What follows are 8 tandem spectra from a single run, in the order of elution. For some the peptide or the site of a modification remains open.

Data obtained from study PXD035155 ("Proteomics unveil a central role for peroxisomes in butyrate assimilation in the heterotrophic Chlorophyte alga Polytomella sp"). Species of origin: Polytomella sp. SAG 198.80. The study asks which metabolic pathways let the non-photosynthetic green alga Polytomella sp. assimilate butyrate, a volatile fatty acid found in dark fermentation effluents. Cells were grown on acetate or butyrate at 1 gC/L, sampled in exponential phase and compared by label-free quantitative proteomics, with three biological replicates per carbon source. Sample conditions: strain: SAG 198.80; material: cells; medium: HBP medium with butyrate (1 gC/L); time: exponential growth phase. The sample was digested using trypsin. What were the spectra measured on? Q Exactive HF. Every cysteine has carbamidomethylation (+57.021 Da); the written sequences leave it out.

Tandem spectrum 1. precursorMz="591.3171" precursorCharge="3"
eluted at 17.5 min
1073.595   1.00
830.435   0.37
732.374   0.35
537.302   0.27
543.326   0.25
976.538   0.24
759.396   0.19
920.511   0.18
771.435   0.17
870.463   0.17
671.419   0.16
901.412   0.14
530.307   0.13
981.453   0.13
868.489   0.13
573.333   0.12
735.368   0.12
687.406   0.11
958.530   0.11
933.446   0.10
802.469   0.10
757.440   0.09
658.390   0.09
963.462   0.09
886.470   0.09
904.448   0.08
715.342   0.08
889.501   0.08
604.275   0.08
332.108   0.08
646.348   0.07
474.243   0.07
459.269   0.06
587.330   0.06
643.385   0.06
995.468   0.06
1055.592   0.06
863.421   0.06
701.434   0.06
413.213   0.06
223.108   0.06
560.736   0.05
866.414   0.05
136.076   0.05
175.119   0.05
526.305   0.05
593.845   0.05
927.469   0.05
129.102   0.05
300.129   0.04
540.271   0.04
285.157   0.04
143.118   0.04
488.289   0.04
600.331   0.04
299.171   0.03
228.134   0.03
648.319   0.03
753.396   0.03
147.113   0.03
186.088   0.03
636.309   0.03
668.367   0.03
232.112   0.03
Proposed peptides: {"LNGQLADVAAVAAELADK at M+3": "55%"}
Peak assignments: y9-NH3 (870.463); y10 (958.530); y6 (646.348); b4 (413.213); b5 (526.305); y1-H2O (129.102); b3 (285.157); b2 (228.134); y1 (147.113)

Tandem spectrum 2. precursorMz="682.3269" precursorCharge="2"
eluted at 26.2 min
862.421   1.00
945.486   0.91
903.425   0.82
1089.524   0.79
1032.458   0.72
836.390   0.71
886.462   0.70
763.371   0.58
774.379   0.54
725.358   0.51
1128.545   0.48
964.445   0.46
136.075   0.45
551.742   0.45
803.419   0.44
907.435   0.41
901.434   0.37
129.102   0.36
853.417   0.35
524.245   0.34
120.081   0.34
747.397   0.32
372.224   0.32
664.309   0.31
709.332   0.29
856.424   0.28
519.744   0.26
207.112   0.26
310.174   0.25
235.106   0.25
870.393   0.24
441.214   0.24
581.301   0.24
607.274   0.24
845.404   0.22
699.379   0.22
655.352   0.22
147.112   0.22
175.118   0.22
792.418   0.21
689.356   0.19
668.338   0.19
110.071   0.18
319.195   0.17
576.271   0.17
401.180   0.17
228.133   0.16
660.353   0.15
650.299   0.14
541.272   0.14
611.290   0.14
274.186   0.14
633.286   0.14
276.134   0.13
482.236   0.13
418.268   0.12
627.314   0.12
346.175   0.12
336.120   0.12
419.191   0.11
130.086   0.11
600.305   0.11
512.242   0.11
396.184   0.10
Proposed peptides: {"YAFQQGNLMYK at M+1": "99%"}
PTMs: none | Chemical formula: C63H91N15O17S | Order not fixed by the main ion series: Y1-A2, F3-Q4, N7-L8
Peak assignments: y7-NH3 (836.390); y6 (725.358); y9 (1128.545); y8-NH3 (964.445); Imm-Y (136.075); y1-H2O (129.102); y7 (853.417); Imm-F (120.081); a2 (207.112); y2 (310.174); b2 (235.106); y3 (441.214); y1 (147.112); y5 (668.338); y1-NH3 (130.086)

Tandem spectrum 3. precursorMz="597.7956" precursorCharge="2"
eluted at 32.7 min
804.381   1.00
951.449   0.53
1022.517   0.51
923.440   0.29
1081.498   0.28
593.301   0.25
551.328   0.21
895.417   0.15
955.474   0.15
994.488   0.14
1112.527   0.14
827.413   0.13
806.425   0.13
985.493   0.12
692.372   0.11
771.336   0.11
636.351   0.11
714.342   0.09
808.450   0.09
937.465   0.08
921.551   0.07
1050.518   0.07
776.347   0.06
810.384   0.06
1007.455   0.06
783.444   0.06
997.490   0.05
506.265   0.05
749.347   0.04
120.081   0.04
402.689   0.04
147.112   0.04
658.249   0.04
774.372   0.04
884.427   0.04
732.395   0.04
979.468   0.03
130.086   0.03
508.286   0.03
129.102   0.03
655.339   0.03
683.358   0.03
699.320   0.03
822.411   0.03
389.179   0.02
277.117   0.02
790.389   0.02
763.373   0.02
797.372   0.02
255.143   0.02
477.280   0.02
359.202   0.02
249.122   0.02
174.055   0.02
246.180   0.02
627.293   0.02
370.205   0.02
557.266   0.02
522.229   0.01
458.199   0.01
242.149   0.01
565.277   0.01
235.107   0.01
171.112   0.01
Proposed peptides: {"LGW(diox)NVSFSPR": "90%"}
PTMs: dioxidation on W3 | Chemical formula: C54H79N15O16 | Order not fixed by the main ion series: S8-R10
Peak assignments: y9 (1081.498); y5 (593.301); y7 (806.425); y6 (692.372); y8-NH3 (1007.455); y4 (506.265); Imm-F (120.081); b3 (389.179); y2-NH3 (255.143); y3 (359.202); b2 (171.112)

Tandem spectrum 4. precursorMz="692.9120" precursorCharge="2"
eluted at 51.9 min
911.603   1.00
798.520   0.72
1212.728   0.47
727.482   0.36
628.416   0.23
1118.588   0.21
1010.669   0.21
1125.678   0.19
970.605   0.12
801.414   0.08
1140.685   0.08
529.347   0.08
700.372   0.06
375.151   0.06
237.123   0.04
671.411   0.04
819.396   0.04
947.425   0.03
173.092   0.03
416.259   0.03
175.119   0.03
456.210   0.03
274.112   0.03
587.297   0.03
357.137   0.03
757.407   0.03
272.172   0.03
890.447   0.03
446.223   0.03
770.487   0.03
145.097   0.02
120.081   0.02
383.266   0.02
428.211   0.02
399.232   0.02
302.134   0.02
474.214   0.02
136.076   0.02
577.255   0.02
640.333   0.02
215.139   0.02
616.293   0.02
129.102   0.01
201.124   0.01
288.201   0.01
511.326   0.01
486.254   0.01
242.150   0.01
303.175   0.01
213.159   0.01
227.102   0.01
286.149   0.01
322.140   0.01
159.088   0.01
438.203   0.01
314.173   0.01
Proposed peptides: {"SASDILAVVLLQR": "75%"}
Peak assignments: y8 (911.603); y7 (798.520); y6 (727.482); y5 (628.416); y4 (529.347); y3 (416.259); y1 (175.119); b5-H2O (456.210); b6 (587.297); b8 (757.407); a5 (446.223); int. LAVV (383.266); y3-NH3 (399.232); b5 (474.214); b7-H2O (640.333); int. LQ (242.150); y2 (303.175); int. VL (213.159); y2-NH3 (286.149)

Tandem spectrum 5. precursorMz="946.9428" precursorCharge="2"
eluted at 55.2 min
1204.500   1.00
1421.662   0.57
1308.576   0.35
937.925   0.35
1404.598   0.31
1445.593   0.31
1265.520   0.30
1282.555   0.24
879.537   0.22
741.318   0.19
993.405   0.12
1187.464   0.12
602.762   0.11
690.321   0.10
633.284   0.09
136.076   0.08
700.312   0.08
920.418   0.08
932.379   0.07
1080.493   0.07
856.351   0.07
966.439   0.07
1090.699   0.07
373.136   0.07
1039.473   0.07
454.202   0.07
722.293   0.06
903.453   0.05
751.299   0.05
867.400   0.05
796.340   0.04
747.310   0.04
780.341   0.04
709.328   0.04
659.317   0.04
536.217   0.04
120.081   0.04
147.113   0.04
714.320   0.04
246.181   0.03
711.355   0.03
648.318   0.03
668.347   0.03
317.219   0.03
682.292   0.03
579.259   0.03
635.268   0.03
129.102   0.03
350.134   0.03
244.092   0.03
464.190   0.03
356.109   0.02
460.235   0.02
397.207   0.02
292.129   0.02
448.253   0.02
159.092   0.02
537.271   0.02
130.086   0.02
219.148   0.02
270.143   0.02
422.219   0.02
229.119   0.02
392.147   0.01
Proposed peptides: {"QDEVLDNIFEGYMAVK, carrying a sodium ion in place of a proton (+21.982 Da) at an undetermined site": "90%"}
Peak assignments: y12 (1421.662); y11 (1308.576); prec-H2O^2+ (937.925); b12 (1445.593); b11-NH3 (1265.520); b11 (1282.555); Imm-Y (136.076); b6 (700.312); y8 (966.439); b3 (373.136); b4-H2O (454.202); b7-H2O (796.340); Imm-F (120.081); y1 (147.113); y2 (246.181); y12^2+ (711.355); y6 (668.347); y3 (317.219); b6-H2O (682.292); y1-H2O (129.102); b2 (244.092); b3-NH3 (356.109); y4 (448.253); y1-NH3 (130.086); int. EV (229.119)

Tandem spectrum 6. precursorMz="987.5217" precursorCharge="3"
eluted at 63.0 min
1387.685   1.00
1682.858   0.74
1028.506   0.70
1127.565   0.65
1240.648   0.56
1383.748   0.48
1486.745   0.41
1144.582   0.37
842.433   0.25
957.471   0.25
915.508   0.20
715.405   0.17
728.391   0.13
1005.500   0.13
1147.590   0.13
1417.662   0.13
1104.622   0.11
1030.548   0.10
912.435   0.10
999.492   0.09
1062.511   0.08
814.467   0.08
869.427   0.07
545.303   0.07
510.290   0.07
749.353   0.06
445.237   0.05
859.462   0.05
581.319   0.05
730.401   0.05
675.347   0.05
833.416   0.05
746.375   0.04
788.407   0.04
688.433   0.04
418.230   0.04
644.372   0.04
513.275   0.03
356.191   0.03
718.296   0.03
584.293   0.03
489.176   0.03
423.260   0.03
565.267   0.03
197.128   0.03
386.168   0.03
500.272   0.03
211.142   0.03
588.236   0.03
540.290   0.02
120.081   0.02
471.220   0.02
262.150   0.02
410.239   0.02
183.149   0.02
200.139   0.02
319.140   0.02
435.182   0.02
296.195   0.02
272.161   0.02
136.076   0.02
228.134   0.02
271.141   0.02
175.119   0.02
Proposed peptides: {"NTFAQLLAYGVVPVVNENDTVAVQELR at M+1": "98%"}
PTMs: none | Chemical formula: C132H211N35O42 | Order not fixed by the main ion series: N1-L6, L7-A8, Y9-V12, P13-V14, N16-E17, Q24-L26
Peak assignments: y12 (1387.685); y15 (1682.858); y10-NH3 (1127.565); y13 (1486.745); y10 (1144.582); b8-NH3 (842.433); y8 (915.508); y6 (715.405); b9-NH3 (1005.500); y9 (1030.548); b10-NH3 (1062.511); y7 (814.467); y4 (545.303); b8 (859.462); b6 (675.347); y15-NH3^2+ (833.416); y5 (644.372); int. VP (197.128); Imm-F (120.081); int. PVVN (410.239); int. VQ-CO (200.139); int. VVP (296.195); int. TVA (272.161); Imm-Y (136.076); int. VQ (228.134); y1 (175.119)

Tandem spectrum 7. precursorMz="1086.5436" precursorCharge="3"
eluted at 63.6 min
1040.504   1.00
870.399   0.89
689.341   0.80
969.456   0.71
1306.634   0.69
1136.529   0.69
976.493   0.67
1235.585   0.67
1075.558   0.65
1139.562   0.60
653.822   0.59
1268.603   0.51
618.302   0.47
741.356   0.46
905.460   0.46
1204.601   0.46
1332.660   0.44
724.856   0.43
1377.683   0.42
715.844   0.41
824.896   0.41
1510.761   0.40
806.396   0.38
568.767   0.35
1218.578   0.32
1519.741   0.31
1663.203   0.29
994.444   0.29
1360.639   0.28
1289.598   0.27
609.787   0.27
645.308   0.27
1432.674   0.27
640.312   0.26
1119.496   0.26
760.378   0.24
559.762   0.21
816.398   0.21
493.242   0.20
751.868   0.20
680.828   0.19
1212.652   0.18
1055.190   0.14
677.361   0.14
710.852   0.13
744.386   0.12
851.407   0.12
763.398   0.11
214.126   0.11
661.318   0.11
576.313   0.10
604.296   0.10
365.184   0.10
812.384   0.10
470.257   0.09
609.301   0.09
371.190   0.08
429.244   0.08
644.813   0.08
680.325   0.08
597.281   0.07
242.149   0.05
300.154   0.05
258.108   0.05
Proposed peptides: {"QLAAIHESDGNVAAAAEVLQEVAVETFGAM(ox)AK at M+1": "80%", "QLAAIHESDGNVAAAAEVLQ(deam)EVAVETFGAM(ox)AK": "5%"}
Either deamidation, or the instrument picked a heavier isotope.
Peak assignments for the first candidate: y10 (1040.504); y8 (870.399); b14^2+ (689.341); y9 (969.456); b13 (1306.634); b11 (1136.529); b12 (1235.585); y11 (1139.562); b13^2+ (653.822); y12 (1268.603); b12^2+ (618.302); y7 (741.356); b15^2+ (724.856); b14 (1377.683); b15-H2O^2+ (715.844); b17^2+ (824.896); y8-CH4SO (806.396); b11^2+ (568.767); b12-NH3 (1218.578); b16 (1519.741); b14-NH3 (1360.639); b13-NH3 (1289.598); b12-NH3^2+ (609.787); b13-NH3^2+ (645.308); y6 (640.312); b11-NH3 (1119.496); b16^2+ (760.378); b11-H2O^2+ (559.762); y5 (493.242); b16-NH3^2+ (751.868); b14-NH3^2+ (680.828); y7-CH4SO (677.361); b7 (763.398); y6-CH4SO (576.313); y3 (365.184); int. EVLQ (470.257); b12-H2O^2+ (609.301); int. LQE (371.190); y5-CH4SO (429.244); b13-H2O^2+ (644.813); b14-H2O^2+ (680.325); b2 (242.149); int. AEV (300.154); int. QE (258.108)

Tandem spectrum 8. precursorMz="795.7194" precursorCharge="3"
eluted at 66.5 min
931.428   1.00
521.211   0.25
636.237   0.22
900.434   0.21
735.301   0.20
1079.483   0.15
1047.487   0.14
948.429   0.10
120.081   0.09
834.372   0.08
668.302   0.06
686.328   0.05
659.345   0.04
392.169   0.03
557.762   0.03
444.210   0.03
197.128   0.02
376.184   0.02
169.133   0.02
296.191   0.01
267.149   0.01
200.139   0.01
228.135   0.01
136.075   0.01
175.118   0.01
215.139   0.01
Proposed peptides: {"LTDQDIVDFIFFPVVN(deam)EGCR": "99%"}
PTMs: deamidation on N16 | Chemical formula: C108H161N25O34S | Order not fixed by the main ion series: L1-T2, D3-I6, V7-D8, I10-F12, G18-C19
Peak assignments: y8 (931.428); y4 (521.211); y5 (636.237); b8 (900.434); y6 (735.301); b9 (1047.487); Imm-F (120.081); y7 (834.372); b6 (686.328); y3 (392.169); b2-H2O (197.128); int. DFI (376.184); y1 (175.118); b2 (215.139)